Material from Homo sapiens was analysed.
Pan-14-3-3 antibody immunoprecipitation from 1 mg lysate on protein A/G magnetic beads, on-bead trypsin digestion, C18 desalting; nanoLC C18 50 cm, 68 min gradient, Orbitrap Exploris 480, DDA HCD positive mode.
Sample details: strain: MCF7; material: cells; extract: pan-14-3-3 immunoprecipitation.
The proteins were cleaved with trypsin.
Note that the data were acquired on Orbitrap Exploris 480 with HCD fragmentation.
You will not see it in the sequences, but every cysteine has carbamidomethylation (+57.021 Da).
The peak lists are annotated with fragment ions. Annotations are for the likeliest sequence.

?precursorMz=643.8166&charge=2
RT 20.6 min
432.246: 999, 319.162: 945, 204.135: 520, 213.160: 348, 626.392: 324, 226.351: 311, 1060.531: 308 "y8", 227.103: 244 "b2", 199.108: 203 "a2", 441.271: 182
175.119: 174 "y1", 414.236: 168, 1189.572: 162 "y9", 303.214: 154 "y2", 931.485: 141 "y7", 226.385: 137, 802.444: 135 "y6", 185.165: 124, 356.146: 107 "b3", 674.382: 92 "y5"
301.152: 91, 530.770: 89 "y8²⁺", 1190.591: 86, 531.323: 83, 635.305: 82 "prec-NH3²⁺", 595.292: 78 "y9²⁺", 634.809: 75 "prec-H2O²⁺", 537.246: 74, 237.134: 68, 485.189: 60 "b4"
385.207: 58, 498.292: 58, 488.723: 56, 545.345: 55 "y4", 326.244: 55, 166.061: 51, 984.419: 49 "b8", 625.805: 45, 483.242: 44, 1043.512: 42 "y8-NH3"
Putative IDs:
#1 PEEEQELEKR | 0.99
Mods: none | Calculated monoisotopic mass: 1285.6150 Da | Precursor mass error: +2.8 ppm | Explained intensity: 32% | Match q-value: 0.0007 | From protein: Protein ITPRID2 (ITPRID2, P28290) | Precursor neutral mass: 1285.619 Da | Termini: one end was not made by the enzyme | Residues whose order the peaks leave open: L7-E8